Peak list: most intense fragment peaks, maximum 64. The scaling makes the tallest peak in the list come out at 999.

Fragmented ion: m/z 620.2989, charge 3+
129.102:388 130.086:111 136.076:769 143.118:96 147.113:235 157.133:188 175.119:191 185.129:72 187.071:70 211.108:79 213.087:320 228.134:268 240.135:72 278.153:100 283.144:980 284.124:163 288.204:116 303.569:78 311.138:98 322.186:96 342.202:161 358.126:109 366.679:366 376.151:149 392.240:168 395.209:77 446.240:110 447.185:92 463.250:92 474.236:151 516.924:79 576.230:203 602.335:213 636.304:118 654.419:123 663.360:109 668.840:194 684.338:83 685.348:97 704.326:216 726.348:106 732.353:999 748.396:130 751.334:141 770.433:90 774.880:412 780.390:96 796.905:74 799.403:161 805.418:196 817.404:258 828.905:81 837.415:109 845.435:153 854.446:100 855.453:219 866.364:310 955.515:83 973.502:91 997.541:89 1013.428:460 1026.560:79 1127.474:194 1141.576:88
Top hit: YFPDYAEKIPGDSTQK - high, 90%
Mods: none; Elemental formula: C85H123N19O28; Calculated monoisotopic mass: 1857.8785 Da; Error: -1.9 ppm; Backbone bonds with an ion: 7 of 15; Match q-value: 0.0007; Observed mass: 1857.875 Da
Peak annotations: 129.102 -> y1-H2O, 130.086 -> y1-NH3, 136.076 -> imm(Y), 147.113 -> y1, 283.144 -> a2, 311.138 -> b2, 366.679 -> y7++, 376.151 -> internal PDY, 447.185 -> internal PDYA, 463.250 -> y4, 516.924 -> y14+++, 576.230 -> internal PDYAE, 668.840 -> y12++, 704.326 -> internal PDYAEK, 726.348 -> y13++, 732.353 -> y7, 774.880 -> y14++, 845.435 -> y8, 955.515 -> y9-H2O

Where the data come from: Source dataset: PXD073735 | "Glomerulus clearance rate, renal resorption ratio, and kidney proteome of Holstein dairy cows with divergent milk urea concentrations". The material is from Bos taurus. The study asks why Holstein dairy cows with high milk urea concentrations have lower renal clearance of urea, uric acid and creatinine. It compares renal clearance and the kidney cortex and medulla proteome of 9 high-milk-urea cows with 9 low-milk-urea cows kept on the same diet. Recorded for this sample: strain: German Holstein; material: kidney cortex and medulla; medium: total mixed ration, 15% crude protein. Digest: trypsin. The mass spectrometer was Q Exactive HF.